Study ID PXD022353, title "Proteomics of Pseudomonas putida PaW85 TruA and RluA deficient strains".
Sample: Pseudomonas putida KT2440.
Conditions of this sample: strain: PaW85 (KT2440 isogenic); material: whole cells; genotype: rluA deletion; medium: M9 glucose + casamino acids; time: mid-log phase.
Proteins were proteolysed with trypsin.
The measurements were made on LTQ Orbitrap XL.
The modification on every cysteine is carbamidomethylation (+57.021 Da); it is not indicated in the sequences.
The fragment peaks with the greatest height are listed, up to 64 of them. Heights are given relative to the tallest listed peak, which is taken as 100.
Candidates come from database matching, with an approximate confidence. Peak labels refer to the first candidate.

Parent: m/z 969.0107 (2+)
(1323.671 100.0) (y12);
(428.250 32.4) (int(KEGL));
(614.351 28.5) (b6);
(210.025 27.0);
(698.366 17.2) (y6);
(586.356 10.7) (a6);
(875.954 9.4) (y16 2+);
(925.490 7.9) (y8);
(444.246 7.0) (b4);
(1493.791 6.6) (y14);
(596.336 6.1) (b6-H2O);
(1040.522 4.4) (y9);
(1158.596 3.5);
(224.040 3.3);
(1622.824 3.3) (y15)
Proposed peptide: SVKEGLPSVDVQPSMHVK (prob. 90%)
Modified residues: none | Formula: C84H141N23O27S | Error: -1.0 ppm | Explained intensity: 87% | Cleavages seen: 7 of 17 | Protein's organism: Pseudomonas putida